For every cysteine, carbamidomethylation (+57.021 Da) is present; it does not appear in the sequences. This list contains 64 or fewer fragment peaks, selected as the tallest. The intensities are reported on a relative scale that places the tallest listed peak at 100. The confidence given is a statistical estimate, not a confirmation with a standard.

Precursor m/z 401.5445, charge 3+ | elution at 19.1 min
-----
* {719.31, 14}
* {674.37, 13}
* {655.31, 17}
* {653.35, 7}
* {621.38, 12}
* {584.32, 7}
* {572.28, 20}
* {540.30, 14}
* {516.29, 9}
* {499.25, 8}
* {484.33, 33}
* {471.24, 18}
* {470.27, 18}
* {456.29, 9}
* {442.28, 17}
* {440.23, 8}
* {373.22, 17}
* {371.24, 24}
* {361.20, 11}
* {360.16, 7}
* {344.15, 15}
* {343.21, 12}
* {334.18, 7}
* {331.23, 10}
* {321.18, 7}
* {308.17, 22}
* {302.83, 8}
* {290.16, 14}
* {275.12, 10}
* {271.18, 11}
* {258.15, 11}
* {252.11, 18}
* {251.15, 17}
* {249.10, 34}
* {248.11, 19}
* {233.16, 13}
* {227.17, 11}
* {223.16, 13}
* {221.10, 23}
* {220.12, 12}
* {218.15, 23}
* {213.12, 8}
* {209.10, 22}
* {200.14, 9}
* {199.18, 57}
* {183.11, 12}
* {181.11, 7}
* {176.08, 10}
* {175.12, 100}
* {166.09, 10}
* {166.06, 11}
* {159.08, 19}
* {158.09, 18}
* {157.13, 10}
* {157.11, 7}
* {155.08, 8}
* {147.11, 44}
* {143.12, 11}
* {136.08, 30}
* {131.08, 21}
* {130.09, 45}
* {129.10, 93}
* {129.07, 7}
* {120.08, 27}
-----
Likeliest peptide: LISAVM[+15.9949]GGHSSK
Confidence: good, 90%
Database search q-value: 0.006; Protein: serine-type D-Ala-D-Ala carboxypeptidase (dacA, B4EV04); Observed mass: 1201.612 Da
Peak identities:
y1-H2O: 129.10
y1-NH3: 130.09
y1: 147.11
a2: 199.18
b2: 227.17
y3: 321.18
y7^2: 360.16
y4-H2O: 440.23
y6: 572.28
y7-CH4SO: 655.31
y7: 719.31

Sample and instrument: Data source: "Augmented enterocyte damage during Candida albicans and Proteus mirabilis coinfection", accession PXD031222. Species listed for the study: Candida albicans and Proteus mirabilis HI4320. Recorded for this sample: strain: HI4320; medium: KBM cell culture medium; treatment: none (unconditioned medium); time: 5 h. Proteins were subjected to digestion with trypsin. Data acquired on Q Exactive HF.